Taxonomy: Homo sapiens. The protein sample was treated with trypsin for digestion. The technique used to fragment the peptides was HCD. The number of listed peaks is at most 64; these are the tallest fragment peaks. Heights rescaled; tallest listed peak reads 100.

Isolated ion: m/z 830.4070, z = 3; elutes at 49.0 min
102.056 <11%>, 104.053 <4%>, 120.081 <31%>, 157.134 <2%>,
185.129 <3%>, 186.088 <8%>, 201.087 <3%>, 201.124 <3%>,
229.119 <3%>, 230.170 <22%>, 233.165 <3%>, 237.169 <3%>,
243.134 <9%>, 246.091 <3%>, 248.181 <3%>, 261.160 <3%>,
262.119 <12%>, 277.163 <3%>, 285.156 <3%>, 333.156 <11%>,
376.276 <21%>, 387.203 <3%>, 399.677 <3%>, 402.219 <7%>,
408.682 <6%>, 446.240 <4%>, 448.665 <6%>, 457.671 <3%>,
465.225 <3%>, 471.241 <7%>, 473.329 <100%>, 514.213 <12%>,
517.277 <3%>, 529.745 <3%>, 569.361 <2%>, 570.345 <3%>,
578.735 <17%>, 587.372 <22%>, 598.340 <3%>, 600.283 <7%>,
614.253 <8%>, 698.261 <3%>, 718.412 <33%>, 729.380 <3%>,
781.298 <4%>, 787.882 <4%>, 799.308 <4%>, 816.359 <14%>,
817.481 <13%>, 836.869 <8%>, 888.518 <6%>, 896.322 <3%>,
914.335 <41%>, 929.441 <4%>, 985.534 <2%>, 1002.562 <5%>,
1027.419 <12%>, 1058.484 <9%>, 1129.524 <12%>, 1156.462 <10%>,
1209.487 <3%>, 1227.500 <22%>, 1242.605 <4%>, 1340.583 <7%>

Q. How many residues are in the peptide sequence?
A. 18 residues.

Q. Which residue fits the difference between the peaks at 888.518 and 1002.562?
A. With a residue mass of 114.043, asparagine (N) matches the gap of 114.044.

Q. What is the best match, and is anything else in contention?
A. [TMT6plex]-GDS[Phospho]ETDLEALFNAVMNPK[TMT6plex] (high)

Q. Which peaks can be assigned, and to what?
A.
immonium E 102.06
immonium M 104.05
immonium F 120.08
internal AL-CO 157.13
internal AL 185.13
internal NA 186.09
internal EA 201.09
internal DL-CO 201.12
internal DL 229.12
cleaved tag 230.17
internal LF-CO 233.17
y2^2+ 237.17
internal LE 243.13
internal MN 246.09
internal LF 261.16
internal FN 262.12
internal NAV 285.16
internal FNA 333.16
y1 376.28
b2 402.22
internal ALFN 446.24
b3-H3PO4 471.24
y2 473.33
y3-H2O 569.36
y3-NH3 570.35
y3 587.37
b4-H3PO4 600.28
b4 698.26
y4 718.41
b5-H2O 781.30
b5 799.31
b6-H3PO4 816.36
y5 817.48
y6 888.52
b6-H2O 896.32
b6 914.34
b7-H3PO4 929.44
y7-NH3 985.53
y7 1002.56
b7 1027.42
b8-H3PO4 1058.48
b9-H3PO4 1129.52
b8 1156.46
b9-H2O 1209.49
b9 1227.50
b10-H3PO4 1242.61
b10 1340.58

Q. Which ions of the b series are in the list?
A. b2, b4, b5, b6, b7, b8, b9 and b10.

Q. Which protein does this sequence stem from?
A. Transcriptional coactivator YAP1 (YAP1, P46937), residues 59 to 76.

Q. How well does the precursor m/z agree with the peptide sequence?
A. Compared with the calculated m/z (830.4060), the error amounts to +1.2 ppm.

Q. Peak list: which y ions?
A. y1, y2, y3, y4, y5, y6 and y7.